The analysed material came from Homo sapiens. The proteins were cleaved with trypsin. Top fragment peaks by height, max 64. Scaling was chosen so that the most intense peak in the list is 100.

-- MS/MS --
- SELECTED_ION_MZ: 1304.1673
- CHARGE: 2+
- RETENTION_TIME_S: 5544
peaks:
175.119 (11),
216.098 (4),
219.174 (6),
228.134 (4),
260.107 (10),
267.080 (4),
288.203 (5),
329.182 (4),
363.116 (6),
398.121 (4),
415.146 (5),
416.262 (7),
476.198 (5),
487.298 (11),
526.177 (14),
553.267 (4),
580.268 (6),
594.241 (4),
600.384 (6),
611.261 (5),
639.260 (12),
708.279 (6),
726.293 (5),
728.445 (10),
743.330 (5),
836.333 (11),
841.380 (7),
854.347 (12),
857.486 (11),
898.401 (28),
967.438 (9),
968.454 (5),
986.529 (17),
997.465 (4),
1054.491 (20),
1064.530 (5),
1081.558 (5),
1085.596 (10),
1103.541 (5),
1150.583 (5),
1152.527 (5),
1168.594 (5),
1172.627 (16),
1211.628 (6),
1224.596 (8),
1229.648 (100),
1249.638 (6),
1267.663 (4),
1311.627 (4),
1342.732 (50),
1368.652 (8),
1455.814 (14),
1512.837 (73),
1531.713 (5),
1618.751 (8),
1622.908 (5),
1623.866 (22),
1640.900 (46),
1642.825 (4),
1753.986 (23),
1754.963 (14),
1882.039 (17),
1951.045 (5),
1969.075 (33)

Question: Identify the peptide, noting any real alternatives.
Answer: {"YCMQLSQIQGLIGSVEEQLAQLR": "near certain, 99%"}

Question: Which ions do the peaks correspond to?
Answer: {"175.119": "y1", "216.098": "int. SQ", "260.107": "int. MQ", "267.080": "b2", "288.203": "y2", "329.182": "int. QLS", "363.116": "int. CMQ", "398.121": "b3", "416.262": "y3", "476.198": "int. CMQL", "487.298": "y4", "526.177": "b4", "600.384": "y5", "639.260": "b5", "708.279": "b6-18", "726.293": "b6", "728.445": "y6", "854.347": "b7", "857.486": "y7", "967.438": "b8", "986.529": "y8", "1085.596": "y9", "1152.527": "b10", "1172.627": "y10", "1211.628": "y11-18", "1229.648": "y11", "1342.732": "y12", "1455.814": "y13", "1512.837": "y14", "1623.866": "y15-17", "1640.900": "y15", "1753.986": "y16", "1882.039": "y17", "1951.045": "y18-18", "1969.075": "y18"}

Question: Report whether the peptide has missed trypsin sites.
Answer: No site was missed.

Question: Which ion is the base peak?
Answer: The ion y11 gives the peak at m/z 1229.648; it corresponds to the last 11 residues (GSVEEQLAQLR), charge 1+.

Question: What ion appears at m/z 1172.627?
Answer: What appears at m/z 1172.627 is y10, namely the last 10 residues (SVEEQLAQLR), charge 1+.

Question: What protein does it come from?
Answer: Keratin, type I cytoskeletal 16 (KRT16, P08779), residues 368 to 390.